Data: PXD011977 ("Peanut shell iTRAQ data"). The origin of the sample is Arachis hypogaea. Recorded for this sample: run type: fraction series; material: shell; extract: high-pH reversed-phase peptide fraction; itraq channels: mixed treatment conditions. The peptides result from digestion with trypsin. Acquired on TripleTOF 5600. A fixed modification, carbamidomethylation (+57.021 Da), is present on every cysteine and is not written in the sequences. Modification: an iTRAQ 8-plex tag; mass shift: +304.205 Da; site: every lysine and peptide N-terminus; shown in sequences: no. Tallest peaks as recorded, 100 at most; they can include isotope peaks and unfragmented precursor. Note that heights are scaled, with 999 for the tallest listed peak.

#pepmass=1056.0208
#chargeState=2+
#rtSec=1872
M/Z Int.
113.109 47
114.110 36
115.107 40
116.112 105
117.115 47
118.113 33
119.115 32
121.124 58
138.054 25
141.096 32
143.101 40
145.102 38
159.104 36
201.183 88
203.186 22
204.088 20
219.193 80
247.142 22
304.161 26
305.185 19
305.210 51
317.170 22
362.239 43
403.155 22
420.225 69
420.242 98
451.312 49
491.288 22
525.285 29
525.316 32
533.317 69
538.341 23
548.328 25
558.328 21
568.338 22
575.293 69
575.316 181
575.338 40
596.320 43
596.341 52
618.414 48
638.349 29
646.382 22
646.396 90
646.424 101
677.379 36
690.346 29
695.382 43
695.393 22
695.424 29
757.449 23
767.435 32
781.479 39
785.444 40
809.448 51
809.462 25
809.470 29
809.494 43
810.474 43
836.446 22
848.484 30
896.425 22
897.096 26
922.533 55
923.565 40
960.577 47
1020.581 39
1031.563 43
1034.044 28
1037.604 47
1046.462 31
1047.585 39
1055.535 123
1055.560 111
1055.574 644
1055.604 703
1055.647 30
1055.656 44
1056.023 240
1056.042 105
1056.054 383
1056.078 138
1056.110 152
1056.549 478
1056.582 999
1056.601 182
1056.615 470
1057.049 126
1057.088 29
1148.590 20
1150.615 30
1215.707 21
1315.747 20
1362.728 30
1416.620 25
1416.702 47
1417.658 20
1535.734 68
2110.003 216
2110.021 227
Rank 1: GYAVFETVSYDPTTTR - 90%
Elemental formula: C88[13C]7H143N22[15N]O31
Calculated monoisotopic mass: 2110.0526 Da
Matched intensity: 10%
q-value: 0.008
Order not shown by the fragments: Y2-A3, F5-Y10, P12-R16
Annotated peaks: [(575.316, "y5"), (116.112, "reporter"), (1056.042, "parent^2"), (596.341, "b3"), (113.109, "reporter"), (117.115, "reporter"), (1416.702, "y12"), (362.239, "b1"), (115.107, "reporter"), (114.110, "reporter"), (677.379, "b4-H2O"), (118.113, "reporter"), (119.115, "reporter"), (690.346, "y6"), (568.338, "a3"), (695.393, "b4")]